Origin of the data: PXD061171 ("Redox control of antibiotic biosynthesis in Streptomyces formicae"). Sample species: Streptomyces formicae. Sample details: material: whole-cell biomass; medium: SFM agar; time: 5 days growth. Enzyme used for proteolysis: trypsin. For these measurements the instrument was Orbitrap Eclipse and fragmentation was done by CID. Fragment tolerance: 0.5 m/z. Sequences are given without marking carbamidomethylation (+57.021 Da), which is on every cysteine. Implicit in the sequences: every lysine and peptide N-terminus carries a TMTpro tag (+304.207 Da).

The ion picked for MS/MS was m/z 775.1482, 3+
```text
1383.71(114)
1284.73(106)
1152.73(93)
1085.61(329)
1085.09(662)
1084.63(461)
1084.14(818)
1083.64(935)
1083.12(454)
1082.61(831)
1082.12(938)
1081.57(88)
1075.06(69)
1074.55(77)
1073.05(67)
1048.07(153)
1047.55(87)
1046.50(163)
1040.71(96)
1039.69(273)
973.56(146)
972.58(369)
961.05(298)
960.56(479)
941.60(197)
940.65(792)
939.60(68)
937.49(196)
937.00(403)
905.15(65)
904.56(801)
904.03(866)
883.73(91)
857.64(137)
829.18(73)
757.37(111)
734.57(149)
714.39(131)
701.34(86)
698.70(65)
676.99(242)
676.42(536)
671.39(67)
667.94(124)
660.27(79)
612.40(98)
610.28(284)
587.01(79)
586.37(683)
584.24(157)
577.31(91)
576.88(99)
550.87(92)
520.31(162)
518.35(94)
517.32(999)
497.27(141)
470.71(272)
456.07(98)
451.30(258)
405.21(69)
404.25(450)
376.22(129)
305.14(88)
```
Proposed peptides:
  VIPGWDQALVGKK	near certain, 99%
PTMs: only the fixed ones
Formula: C90[13C]21H182N20[15N]6O26
Monoisotopic mass: 2322.4245 Da
Cleavages seen: 11 of 12
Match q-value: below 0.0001
Protein's organism: Streptomyces formicae
Residues the ladder does not order: P3-G4
Peaks accounted for: 376.22 a(1), 404.25 b(1), 405.21 b(1) M+1, 451.30 y(1), 517.32 b(2), 518.35 b(2) M+1, 520.31 y(4)++, 550.87 b(7)++, 576.88 y(5)++, 586.37 a(3) or b(8)++, 612.40 y(6)++, 671.39 b(4), 676.42 y(7)++, 857.64 b(5), 883.73 y(2), 904.03 y(11)++, 937.00 b(12)++, 940.65 y(3), 941.60 y(3) M+1, 960.56 y(12)++, 972.58 b(6), 973.56 b(6) M+1, 1039.69 y(4), 1040.71 y(4) M+1, 1082.61 b(7)-H2O, 1152.73 y(5), 1284.73 b(9), 1383.71 b(10)